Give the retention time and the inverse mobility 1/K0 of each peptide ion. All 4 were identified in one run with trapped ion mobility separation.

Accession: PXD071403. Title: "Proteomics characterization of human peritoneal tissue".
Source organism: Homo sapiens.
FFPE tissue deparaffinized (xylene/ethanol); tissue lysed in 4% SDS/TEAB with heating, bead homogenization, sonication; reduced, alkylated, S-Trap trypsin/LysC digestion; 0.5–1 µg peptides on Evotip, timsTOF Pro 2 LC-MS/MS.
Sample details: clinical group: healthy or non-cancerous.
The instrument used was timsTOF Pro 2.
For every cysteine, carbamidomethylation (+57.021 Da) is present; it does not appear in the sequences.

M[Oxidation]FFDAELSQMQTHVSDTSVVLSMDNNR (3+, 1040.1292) RT 33.5 min; 1/K0 = 1.171
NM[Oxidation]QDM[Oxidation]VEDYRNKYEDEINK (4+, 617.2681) RT 17.0 min; 1/K0 = 0.833
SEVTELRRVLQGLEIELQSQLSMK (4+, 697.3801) RT 41.8 min; 1/K0 = 0.874
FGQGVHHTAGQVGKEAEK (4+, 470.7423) RT 5.9 min; 1/K0 = 0.788